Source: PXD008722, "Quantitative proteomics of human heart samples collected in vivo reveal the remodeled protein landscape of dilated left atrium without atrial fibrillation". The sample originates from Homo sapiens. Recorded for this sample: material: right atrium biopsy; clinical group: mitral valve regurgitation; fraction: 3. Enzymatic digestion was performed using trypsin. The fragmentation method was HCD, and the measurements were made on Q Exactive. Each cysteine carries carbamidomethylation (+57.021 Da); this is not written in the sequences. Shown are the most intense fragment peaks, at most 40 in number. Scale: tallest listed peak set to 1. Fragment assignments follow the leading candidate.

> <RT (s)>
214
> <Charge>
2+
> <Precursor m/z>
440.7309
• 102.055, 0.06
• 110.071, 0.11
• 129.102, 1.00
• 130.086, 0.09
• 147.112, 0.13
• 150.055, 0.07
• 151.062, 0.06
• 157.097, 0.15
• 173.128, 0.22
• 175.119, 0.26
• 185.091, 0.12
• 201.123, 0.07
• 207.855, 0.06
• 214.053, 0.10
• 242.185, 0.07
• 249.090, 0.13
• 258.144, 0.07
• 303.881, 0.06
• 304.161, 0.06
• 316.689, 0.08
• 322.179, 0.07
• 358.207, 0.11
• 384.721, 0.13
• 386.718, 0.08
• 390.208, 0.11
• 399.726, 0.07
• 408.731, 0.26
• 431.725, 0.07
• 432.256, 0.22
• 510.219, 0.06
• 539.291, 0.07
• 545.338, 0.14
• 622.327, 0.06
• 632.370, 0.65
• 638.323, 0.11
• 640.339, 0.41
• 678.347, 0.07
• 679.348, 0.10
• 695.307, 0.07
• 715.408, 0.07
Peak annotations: 175.119 = y1, 304.161 = y2, 432.256 = y3, 545.338 = y4, 632.370 = y5, 316.689 = y5^2, 390.208 = y6^2, 249.090 = b2, 715.408 = y6-CH4SO, 358.207 = y6-CH4SO^2, 185.091 = b2-CH4SO, 408.731 = prec-CH4SO^2, 431.725 = prec-H2O^2, 102.055 = imm. E
Sequences that fit:
- TM[+15.9949]SIKER, probability 98%
Modifications: oxidation on M2
Chemical formula: C35H65N11O13S
Explained intensity: 40%
Cleavages seen: 6 of 6
Protein's organism: Homo sapiens
Neutral mass: 879.447 Da